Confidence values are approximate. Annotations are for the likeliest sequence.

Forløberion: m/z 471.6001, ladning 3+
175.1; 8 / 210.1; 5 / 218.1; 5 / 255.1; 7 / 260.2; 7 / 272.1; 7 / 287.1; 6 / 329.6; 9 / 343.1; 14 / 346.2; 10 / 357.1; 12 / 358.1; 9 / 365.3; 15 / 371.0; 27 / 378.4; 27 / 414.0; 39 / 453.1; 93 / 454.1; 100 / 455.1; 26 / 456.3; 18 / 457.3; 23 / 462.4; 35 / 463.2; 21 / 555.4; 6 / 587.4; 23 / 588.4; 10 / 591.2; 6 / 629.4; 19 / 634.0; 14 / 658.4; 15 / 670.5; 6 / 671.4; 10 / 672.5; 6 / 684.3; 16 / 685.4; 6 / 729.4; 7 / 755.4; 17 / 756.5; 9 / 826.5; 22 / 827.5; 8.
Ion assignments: 218.1 = y2; 329.6 = y6 2+; 346.2 = y3; 365.3 = y7 2+; 378.4 = b6 2+; 414.0 = b7 2+; 457.3 = y4-NH3; 555.4 = b4; 587.4 = y5; 588.4 = y5 isotope; 634.0 = b11 2+; 658.4 = y6; 684.3 = b5; 685.4 = b5 isotope; 729.4 = y7; 755.4 = b6; 756.5 = b6 isotope; 826.5 = b7; 827.5 = b7 isotope
Candidates, best first:
  [+57.0215]-RVELEAALQQAK (40%)
  RVE[+57.0215]LEAALQQAK (30%)
Same sequence; the site is what is uncertain.
Precursor neutral mass: 1411.778 Da

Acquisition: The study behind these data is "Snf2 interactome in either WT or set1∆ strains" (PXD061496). Taxonomy: Saccharomyces cerevisiae. Conditions of this sample: material: Snf2-GFP affinity purification; extract: GFP nanobody pull-down, in-gel trypsin digest. Proteins were subjected to digestion with trypsin. Spectrometer: Orbitrap Fusion. Fragment masses are of low resolution, good to about 0.5 m/z.